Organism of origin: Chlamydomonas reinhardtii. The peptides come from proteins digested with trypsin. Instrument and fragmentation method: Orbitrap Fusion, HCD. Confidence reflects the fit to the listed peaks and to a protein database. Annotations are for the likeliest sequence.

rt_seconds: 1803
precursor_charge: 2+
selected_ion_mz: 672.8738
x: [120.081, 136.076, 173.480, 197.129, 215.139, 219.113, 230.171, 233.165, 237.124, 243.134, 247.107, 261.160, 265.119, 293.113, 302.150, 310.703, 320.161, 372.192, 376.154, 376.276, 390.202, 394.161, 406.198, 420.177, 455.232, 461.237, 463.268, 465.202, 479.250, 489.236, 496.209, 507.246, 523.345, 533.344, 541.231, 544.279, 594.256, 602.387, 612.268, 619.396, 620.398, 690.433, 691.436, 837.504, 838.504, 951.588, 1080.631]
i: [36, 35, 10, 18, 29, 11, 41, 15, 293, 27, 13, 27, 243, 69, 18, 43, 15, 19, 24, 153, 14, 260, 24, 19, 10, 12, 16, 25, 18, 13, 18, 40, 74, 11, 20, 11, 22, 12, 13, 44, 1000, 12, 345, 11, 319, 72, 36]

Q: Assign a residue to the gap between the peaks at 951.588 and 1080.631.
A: Taking the difference yields 129.043, in agreement with glutamate (E), residue mass 129.043.

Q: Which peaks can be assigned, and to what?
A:
ion	m/z
y_1	376.28
y_2	523.35
y_3	620.40
y_4	691.44
y_5	838.50
y_6	951.59
y_7	1080.63
b_2	265.12
b_3	394.16
b_4	507.25
y_3-H2O	602.39
b_2-H2O	247.11
b_3-H2O	376.15
b_4-H2O	489.24
a_2	237.12
a_4	479.25
EI-CO internal	215.14
FA internal	219.11
IF-CO internal	233.17
EI internal	243.13
IF internal	261.16
YE internal	293.11
EIF-H2O internal	372.19
EIF internal	390.20
YEI internal	406.20
EIFA internal	461.24
immonium F	120.08
immonium Y	136.08
cleaved tag	230.17

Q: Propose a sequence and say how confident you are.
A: TYEIFAPFK(tmt), probability 99%

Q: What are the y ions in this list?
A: y1, y2, y3, y4, y5, y6 and y7.

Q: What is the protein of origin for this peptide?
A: Pherophorin domain-containing protein (CHLRE_06g258800v5, A0A2K3DMI5), residues 1104 to 1112 (shared; other genes: 1).

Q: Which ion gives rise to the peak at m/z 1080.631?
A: Ion y_7 is the peak at m/z 1080.631: the last 7 residues (EIFAPFK), charge 1+.

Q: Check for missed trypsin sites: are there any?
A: No, none.